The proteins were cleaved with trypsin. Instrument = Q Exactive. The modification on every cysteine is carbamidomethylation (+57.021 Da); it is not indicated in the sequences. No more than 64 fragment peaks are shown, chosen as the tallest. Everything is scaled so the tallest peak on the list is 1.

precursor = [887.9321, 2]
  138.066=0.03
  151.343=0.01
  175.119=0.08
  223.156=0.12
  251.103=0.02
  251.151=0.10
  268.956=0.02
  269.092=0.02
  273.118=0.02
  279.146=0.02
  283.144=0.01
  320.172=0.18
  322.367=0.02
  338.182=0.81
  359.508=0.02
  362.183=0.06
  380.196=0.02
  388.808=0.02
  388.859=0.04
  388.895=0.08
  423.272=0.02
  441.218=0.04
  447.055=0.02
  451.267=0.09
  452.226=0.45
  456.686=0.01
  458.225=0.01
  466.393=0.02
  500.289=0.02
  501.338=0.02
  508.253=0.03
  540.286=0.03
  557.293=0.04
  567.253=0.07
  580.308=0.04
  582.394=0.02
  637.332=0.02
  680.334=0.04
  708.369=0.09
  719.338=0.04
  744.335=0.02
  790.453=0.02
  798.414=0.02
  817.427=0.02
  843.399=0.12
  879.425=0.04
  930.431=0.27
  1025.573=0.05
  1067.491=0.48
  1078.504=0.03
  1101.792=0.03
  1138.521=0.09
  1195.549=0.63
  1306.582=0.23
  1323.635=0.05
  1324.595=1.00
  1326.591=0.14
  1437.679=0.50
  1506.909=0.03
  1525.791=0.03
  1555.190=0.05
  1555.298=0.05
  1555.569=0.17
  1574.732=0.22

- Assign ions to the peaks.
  {"175.119": "y1 +R", "452.226": "y3 +YN", "567.253": "y4 +D", "680.334": "y5 +I", "843.399": "y6 +Y", "930.431": "y7 +S", "1067.491": "y8 +H", "1138.521": "y9 +A", "1195.549": "y10 +G", "1324.595": "y11 +E", "1437.679": "y12 +I", "719.338": "y12^2+", "1574.732": "y13 +H", "338.182": "b3 +SLH", "451.267": "b4 +I", "580.308": "b5 +E", "637.332": "b6 +G", "708.369": "b7 +A", "1323.635": "b12", "1306.582": "y11-H2O", "320.172": "b3-H2O", "423.272": "a4", "879.425": "precursor-NH3^2+", "223.156": "LH-CO internal", "251.103": "SY internal", "251.151": "LH internal", "362.183": "HIE-H2O internal", "380.196": "HIE internal"}

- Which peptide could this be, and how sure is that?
  SLHIEGAHSYIDYNR
Posterior probability: 99%